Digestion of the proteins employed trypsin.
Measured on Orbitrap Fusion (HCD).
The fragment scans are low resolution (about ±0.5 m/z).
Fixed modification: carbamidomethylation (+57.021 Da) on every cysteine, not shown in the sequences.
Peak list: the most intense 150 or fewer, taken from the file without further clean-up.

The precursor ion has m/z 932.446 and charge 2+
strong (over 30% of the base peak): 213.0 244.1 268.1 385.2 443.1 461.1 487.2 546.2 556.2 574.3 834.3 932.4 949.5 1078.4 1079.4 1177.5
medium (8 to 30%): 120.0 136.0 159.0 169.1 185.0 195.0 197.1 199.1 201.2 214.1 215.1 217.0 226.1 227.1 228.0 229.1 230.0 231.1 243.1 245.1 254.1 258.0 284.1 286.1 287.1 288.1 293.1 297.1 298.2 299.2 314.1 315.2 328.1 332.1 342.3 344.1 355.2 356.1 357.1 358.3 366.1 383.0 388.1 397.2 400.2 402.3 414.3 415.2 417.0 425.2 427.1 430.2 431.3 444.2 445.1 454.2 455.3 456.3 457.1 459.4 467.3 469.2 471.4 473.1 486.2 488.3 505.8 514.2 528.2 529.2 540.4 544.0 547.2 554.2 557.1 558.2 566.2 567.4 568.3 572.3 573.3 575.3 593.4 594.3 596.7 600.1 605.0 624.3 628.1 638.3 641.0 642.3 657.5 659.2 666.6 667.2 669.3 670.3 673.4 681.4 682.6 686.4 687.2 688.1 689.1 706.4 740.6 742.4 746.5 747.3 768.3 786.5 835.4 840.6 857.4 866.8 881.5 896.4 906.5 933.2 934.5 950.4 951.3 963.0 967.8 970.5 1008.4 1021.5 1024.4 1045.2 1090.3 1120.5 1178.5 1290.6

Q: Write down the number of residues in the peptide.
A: It contains 17 residues.

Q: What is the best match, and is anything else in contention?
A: ETDDILVEDSFIGGEPK (prob. 99%)

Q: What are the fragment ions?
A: [(1078.4, "y10"), (443.1, "b4-H2O"), (487.2, "y5"), (574.3, "b5"), (1079.4, "y10 M+1"), (556.2, "b5-H2O"), (461.1, "b4"), (244.1, "y2"), (949.5, "y9"), (546.2, "a5"), (1177.5, "y11"), (834.3, "y8"), (213.0, "b2-H2O"), (669.3, "b6-H2O"), (687.2, "b6"), (747.3, "y7"), (231.1, "b2"), (227.1, "y2-NH3"), (1178.5, "y11 M+1"), (120.0, "immonium F"), (430.2, "y4"), (670.3, "b6-H2O M+1"), (469.2, "y5-H2O"), (950.4, "y9 M+1"), (488.3, "y5 M+1"), (444.2, "b4-H2O M+1"), (768.3, "b7-H2O"), (659.2, "a6"), (835.4, "y8 M+1"), (575.3, "b5 M+1"), (1290.6, "y12"), (688.1, "b6 M+1"), (226.1, "y2-H2O"), (557.1, "b5-H2O M+1"), (328.1, "b3-H2O")]

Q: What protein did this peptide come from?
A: 20S rRNA accumulation protein 4 (TSR4, P25040), residues 35 to 51.

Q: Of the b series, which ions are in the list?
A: b2, b4, b5 and b6.

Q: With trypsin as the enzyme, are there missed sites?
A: The peptide contains none.